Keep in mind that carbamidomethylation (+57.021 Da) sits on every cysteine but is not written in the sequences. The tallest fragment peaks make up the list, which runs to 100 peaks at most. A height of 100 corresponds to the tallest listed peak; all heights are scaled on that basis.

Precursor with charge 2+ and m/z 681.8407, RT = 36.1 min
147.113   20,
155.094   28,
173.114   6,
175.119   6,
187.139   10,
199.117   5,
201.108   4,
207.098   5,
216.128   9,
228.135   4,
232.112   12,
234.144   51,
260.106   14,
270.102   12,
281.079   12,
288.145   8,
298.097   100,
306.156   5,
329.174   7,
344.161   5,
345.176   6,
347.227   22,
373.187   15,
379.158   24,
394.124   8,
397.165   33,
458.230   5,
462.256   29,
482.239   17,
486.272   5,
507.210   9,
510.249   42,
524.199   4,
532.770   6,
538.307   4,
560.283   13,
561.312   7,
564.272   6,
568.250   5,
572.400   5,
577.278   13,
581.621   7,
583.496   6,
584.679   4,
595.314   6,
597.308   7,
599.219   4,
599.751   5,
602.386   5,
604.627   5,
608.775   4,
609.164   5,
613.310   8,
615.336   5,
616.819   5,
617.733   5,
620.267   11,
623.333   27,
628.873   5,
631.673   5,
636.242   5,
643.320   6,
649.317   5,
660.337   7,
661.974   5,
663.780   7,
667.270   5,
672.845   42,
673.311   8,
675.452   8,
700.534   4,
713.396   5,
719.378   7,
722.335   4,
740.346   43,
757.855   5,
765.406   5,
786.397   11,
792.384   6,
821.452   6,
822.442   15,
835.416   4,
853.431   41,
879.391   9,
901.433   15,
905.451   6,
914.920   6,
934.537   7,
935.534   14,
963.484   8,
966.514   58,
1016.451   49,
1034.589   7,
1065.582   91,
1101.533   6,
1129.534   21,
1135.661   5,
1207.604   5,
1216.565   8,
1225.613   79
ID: HCVIIYDDLSK (firm, 99%)
Modified residues: only the fixed ones | Formula: C60H95N15O19S | Calculated monoisotopic mass: 1361.6649 Da | Error: +1.4 ppm | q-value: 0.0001 | Precursor neutral mass: 1361.667 Da | Residues whose order the peaks leave open: none
Fragment annotation:
147.113  y1
232.112  int CV-CO
234.144  y2
260.106  int CV
270.102  a2
298.097  b2
347.227  y3
379.158  b3-H2O
394.124  int YDD
397.165  b3
462.256  y4
486.272  int CVII
507.210  int IYDD
510.249  b4
577.278  y5
613.310  y10(2+)
623.333  b5
722.335  y6-H2O
740.346  y6
786.397  b6
835.416  y7-H2O
853.431  y7
966.514  y8
1016.451  b8
1065.582  y9
1101.533  a9
1129.534  b9
1207.604  y10-H2O
1216.565  b10
1225.613  y10

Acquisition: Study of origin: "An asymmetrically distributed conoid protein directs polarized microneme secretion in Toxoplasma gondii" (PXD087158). The material is from Toxoplasma gondii ME49. Conditions of this sample: extract: streptavidin enrichment of biotinylated proteins, in-gel tryptic digest. The enzyme used for digestion was trypsin.